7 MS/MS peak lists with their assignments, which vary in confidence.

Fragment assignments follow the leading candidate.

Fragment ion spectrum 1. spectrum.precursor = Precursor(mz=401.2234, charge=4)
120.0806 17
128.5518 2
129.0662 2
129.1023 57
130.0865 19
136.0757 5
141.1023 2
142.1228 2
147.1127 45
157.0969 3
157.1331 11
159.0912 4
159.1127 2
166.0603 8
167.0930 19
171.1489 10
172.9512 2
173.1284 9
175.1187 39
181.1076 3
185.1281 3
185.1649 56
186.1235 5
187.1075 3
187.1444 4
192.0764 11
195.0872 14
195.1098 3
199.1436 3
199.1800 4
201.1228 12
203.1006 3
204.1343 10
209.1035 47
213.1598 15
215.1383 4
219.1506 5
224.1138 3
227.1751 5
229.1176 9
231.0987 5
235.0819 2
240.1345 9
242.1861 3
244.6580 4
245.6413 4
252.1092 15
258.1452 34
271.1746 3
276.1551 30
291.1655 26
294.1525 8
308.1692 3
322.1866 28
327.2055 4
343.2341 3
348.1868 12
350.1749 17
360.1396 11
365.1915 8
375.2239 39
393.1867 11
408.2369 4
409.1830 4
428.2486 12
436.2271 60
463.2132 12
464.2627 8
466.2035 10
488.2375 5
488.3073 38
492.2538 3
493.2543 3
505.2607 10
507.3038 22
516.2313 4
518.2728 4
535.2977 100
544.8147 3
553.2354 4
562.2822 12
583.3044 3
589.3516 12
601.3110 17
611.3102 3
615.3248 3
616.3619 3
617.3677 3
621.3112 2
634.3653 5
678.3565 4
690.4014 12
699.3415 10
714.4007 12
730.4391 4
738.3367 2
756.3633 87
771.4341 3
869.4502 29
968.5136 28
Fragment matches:
147.11 → y1
204.13 → y2
291.17 → y3
463.21 → y4
562.28 → y5
699.34 → y6
350.17 → y6^2
756.36 → y7
869.45 → y8
968.51 → y9
209.10 → b2
322.19 → b3
436.23 → b4
535.30 → b5
634.37 → b6
129.10 → y1-H2O
130.09 → y1-NH3
186.12 → y2-H2O
187.11 → y2-NH3
518.27 → b5-NH3
616.36 → b6-H2O
181.11 → a2
408.24 → a4
507.30 → a5
167.09 → int(GH-CO)
171.15 → int(VV-CO)
185.16 → int(VI-CO)
195.09 → int(GH)
199.14 → int(VV)
213.16 → int(VI)
308.17 → int(IGH)
365.19 → int(HIN)
409.18 → int(HVD[+57.0215])
464.26 → int(HINV)
466.20 → int(GHVD[+57.0215])
Peptide call: AHINVVVIGHVD[+57.0215]SGK (65%); AHINVVVIGH[+57.0215]VDSGK (10%); anything else (25%)

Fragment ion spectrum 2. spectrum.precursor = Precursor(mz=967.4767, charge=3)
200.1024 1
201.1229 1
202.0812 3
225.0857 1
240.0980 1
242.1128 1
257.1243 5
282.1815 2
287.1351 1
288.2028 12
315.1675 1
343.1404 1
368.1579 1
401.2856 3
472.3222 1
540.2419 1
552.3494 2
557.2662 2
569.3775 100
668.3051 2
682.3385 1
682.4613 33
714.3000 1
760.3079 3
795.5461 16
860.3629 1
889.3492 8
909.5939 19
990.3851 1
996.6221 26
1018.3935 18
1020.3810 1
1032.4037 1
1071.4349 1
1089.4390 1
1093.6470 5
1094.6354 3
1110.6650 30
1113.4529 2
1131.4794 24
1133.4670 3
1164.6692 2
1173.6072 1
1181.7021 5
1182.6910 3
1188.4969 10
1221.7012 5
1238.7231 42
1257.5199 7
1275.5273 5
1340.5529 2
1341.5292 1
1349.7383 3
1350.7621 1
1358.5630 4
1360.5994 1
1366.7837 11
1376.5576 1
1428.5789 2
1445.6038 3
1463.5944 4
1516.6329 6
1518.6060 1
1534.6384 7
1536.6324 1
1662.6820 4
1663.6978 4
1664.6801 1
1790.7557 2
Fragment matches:
288.20 → y2
401.29 → y3
472.32 → y4
569.38 → y5
682.46 → y6
795.55 → y7
909.59 → y8
996.62 → y9
1110.67 → y10
1181.70 → y11
1238.72 → y12
1366.78 → y13
201.12 → b2
760.31 → b6
889.35 → b7
1018.39 → b8
1131.48 → b9
1188.50 → b10
1275.53 → b11
1376.56 → b12
1463.59 → b13
1534.64 → b14
1662.68 → b15
860.36 → b16^2
1790.76 → b17
552.35 → y5-NH3
1093.65 → y10-NH3
1164.67 → y11-NH3
1221.70 → y12-NH3
1349.74 → y13-NH3
343.14 → b3-H2O
1113.45 → b9-H2O
1257.52 → b11-H2O
1358.56 → b12-H2O
1445.60 → b13-H2O
1516.63 → b14-H2O
200.10 → int(AQ)
202.08 → int(NS)
257.12 → int(AQG)
282.18 → int(LPA)
287.14 → int(SAQ)
315.17 → int(SNL)
1663.70 → b15 isotope
Peptide call: VTC[+57.0215]FDHEEIGSTSAQGANSNLLPAILR (99%)
Precursor error: -1.8 ppm | Termini: one end was not made by the enzyme

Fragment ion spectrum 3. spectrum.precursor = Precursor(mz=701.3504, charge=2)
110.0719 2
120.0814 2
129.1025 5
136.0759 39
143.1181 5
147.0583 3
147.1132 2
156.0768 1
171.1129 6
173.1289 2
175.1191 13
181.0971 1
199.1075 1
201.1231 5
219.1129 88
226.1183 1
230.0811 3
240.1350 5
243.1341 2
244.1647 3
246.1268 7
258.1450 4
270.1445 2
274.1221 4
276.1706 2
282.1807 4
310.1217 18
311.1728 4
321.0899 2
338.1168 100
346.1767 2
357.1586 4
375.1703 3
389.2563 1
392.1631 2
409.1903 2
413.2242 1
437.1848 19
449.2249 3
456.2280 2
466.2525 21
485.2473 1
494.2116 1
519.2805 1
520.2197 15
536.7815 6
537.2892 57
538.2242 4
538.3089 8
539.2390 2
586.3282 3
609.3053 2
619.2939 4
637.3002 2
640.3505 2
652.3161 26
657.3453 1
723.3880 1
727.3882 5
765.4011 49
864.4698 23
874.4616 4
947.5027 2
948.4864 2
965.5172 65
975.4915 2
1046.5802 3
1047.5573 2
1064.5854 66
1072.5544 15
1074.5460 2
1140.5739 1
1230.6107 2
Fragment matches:
175.12 → y1
466.25 → y4
537.29 → y5
652.32 → y6
765.40 → y7
864.47 → y8
965.52 → y9
1064.59 → y10
338.12 → b2
437.18 → b3
637.30 → b5
449.22 → y4-NH3
947.50 → y9-H2O
948.49 → y9-NH3
1046.58 → y10-H2O
1047.56 → y10-NH3
520.22 → b4-H2O
619.29 → b5-H2O
310.12 → a2
409.19 → a3
609.31 → a5
173.13 → int(VT-CO)
201.12 → int(VT)
226.12 → int(APG)
110.07 → imm(H)
136.08 → imm(Y)
Peptide call: [+43.0058]-YMVTVIDAPGHR (70%); anything else (30%)

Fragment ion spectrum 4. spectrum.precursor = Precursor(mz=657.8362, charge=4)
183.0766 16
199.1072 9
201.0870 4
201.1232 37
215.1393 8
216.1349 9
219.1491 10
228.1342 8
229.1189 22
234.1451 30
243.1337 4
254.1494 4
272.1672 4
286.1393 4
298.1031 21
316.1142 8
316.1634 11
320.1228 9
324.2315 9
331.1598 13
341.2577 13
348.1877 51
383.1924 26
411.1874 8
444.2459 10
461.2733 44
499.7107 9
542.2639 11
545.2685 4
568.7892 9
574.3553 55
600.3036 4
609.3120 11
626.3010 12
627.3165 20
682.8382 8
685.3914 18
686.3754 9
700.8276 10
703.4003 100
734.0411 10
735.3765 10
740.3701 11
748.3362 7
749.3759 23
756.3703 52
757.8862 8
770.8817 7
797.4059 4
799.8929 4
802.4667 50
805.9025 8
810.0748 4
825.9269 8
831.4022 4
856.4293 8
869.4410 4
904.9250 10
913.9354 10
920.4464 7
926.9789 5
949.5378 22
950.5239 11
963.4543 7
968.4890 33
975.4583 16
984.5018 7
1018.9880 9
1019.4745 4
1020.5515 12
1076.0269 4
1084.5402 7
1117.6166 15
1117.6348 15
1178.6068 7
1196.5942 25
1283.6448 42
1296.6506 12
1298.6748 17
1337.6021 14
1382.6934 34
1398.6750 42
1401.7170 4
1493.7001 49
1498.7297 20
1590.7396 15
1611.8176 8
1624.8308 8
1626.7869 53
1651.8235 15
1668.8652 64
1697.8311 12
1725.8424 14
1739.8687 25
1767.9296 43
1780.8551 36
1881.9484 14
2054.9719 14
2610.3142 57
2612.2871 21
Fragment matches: no assignments
Peptide call: unassigned

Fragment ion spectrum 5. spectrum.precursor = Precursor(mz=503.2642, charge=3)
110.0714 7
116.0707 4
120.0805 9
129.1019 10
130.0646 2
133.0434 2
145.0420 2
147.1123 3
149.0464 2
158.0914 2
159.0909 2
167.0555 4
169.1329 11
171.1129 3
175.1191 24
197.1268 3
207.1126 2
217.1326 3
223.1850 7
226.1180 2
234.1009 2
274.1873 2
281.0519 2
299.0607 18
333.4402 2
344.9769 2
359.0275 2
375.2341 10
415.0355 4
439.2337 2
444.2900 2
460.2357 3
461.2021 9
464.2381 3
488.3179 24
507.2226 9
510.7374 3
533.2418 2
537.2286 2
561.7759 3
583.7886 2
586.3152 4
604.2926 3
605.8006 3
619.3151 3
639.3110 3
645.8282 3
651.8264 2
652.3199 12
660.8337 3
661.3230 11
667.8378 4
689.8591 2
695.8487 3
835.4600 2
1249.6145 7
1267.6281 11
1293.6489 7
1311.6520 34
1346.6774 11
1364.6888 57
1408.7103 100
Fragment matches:
175.12 → y1
274.19 → y2
375.23 → y3
488.32 → y4
605.80 → y11^2
1311.65 → y12
1408.71 → y13
197.13 → b2
158.09 → y1-NH3
561.78 → y10-NH3^2
1293.65 → y12-H2O
695.85 → y13-H2O^2
652.32 → b7-NH3
169.13 → a2
Peptide call: VPTANVSVVDLTVR, carrying a calcium ion in place of two protons (+37.947 Da) at an undetermined site (90%)
Protein match: Glyceraldehyde-3-phosphate dehydrogenase (BJF96_g223, A0A2J8EG89) | Position in protein: 235-248

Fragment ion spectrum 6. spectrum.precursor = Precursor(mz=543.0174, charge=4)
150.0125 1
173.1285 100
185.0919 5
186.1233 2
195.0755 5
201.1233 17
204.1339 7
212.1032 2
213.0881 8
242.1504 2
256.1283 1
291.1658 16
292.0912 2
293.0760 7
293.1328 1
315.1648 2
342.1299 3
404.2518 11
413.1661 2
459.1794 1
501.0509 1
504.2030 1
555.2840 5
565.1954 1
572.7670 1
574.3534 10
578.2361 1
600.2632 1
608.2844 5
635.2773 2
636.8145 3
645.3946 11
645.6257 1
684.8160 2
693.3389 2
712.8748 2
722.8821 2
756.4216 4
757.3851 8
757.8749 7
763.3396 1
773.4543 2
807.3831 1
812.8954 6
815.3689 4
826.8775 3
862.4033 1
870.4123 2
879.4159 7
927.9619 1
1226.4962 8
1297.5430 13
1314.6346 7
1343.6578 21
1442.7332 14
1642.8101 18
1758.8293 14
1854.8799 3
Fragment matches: no assignments
Peptide call: none found

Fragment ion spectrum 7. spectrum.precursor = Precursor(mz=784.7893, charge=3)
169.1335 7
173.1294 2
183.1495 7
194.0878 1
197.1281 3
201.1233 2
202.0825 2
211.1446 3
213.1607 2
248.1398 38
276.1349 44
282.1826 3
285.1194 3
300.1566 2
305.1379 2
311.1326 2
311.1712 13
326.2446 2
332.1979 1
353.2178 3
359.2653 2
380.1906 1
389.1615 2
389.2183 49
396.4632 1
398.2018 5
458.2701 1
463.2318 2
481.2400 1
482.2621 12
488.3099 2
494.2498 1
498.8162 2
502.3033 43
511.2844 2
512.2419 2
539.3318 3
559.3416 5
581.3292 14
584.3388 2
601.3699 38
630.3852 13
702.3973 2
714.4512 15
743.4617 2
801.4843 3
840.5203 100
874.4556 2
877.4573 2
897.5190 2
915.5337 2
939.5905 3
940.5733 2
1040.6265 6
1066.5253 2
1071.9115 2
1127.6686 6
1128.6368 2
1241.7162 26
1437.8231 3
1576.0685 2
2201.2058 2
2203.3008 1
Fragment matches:
359.27 → y3
488.31 → y4
559.34 → y5
630.39 → y6
743.46 → y7
840.52 → y8
939.59 → y9
1040.63 → y10
1127.67 → y11
1241.72 → y12
1437.82 → y14
276.13 → b2
389.22 → b3
502.30 → b4
601.37 → b5
714.45 → b6
801.48 → b7
915.53 → b8
897.52 → b8-H2O
248.14 → a2
169.13 → int(PV-CO)
173.13 → int(IS-CO)
183.15 → int(PI-CO)
197.13 → int(PV)
201.12 → int(IS)
202.08 → int(SN)
211.14 → int(PI)
213.16 → int(LV)
282.18 → int(PIA)
300.16 → int(AEV)
311.17 → int(NPV)
326.24 → int(ILV)
353.22 → int(PIAA)
398.20 → int(SNPV)
482.26 → int(PIAAE)
581.33 → int(PIAAEV)
Peptide call: [+57.0215]-AFILVISNPVNSTVPIAAEVLK (75%); anything else (25%)

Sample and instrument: Species sampled: Verticillium dahliae JR2. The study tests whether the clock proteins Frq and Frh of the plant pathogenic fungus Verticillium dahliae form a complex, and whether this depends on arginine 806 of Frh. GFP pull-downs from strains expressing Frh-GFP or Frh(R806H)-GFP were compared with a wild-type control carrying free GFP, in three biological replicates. Proteolysis was carried out with trypsin. The instrument used was Q Exactive HF. Charge deconvolution was applied to those fragments whose charge was readable.